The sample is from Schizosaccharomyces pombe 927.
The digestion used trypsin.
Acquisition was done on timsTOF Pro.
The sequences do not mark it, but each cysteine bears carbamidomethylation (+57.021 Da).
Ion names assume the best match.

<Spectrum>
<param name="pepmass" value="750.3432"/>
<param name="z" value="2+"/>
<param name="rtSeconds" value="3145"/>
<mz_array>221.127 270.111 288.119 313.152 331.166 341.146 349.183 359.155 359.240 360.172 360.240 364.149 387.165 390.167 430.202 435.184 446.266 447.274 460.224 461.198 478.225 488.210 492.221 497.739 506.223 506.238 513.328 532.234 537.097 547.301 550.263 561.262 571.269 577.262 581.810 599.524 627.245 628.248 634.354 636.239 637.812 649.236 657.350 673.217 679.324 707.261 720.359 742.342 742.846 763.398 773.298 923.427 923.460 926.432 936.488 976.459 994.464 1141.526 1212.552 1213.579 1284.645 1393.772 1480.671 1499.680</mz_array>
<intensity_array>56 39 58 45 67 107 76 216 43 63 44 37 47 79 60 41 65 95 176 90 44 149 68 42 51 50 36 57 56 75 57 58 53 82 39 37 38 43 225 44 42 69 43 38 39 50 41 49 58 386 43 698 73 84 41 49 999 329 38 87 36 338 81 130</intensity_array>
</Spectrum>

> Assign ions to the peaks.
270.111 b(3)-H2O, 288.119 b(3), 341.146 b(4)-H2O, 359.155 b(4), 359.240 y(3), 446.266 y(4), 488.210 b(5)-H2O, 497.739 y(9)++, 506.223 b(5), 571.269 y(10)++, 577.262 b(6), 634.354 y(6), 763.398 y(7), 923.427 y(8), 976.459 y(9)-H2O, 994.464 y(9), 1141.526 y(10), 1212.552 y(11), 1499.680 p

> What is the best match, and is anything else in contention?
ESAAFACESTSAIR (99%)

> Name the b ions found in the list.
b3, b4, b5 and b6.